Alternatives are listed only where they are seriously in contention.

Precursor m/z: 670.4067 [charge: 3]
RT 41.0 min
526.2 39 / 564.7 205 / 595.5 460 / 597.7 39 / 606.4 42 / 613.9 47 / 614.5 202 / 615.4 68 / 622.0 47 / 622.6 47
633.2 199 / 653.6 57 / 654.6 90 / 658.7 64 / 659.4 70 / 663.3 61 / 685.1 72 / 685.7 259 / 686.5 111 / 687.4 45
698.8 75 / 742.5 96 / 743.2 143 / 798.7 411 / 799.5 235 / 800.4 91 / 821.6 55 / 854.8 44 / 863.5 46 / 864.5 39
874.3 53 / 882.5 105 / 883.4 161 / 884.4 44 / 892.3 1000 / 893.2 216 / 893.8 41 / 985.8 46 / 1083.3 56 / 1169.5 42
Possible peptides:
* LLGELLKDNSKLAPALSVK	firm
Modified residues: none; Chemical formula: C91H161N23O27; Calculated mass: 2008.1932 Da; Precursor error: +2.5 ppm; Intensity explained: 62%; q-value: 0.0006; Protein: Transaldolase (Taldo1, Q93092); Protein positions: 259-277; Measured neutral mass: 2008.198 Da
Matched peaks: y17^2 892.3, y17^3 595.5, y8 798.7, y13^2 or y7 685.7, y8 M+1 799.5, y11^2 564.7, y6 614.5, b8 or b17^2 882.5, y14^2 742.5, b13^2 698.8, y6 M+1 615.4, y16^2 863.5, b11^2 606.4, b5 526.2

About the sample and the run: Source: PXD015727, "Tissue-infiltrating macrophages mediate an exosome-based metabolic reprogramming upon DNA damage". Sample source (organism): Mus musculus. Experimental condition: run type: fraction series; material: bone marrow-derived macrophage conditioned medium; medium: serum-free medium; time: 24 hours culture; extract: SDS-PAGE gel slices, in-gel trypsin digest. Protease: trypsin. Instrument: LTQ Orbitrap. Fragment masses are of low resolution, good to about 0.5 m/z.